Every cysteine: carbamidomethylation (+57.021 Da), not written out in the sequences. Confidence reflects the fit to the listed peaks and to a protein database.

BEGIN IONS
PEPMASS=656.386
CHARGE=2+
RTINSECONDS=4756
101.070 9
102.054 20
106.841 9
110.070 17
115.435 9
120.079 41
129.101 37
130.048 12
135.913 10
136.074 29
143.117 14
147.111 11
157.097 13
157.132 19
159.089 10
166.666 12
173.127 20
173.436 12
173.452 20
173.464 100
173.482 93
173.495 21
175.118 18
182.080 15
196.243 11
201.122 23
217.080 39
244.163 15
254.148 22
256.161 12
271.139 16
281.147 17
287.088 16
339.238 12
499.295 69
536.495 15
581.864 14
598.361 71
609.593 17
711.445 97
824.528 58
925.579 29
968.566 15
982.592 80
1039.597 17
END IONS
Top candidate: TDIGTLIVPNIR
Match probability: 99%
Intensity explained: 37%
Bonds covered: 8 of 11
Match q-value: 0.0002
Observed mass: 1310.757 Da
Stretches of unproven order: T1-D2, P9-I11
Marked peaks:
175.12,y1
499.30,y4
598.36,y5
711.45,y6
824.53,y7
925.58,y8
982.59,y9
217.08,b2

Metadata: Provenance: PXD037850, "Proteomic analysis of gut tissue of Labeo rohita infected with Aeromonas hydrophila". Material from Labeo rohita was analysed. Sample details: material: intestine tissue; treatment: vehicle (PBS injection); time: 48 hours post infection. Proteolytic enzyme: trypsin. Fragmentation by HCD; spectra measured on Orbitrap Fusion.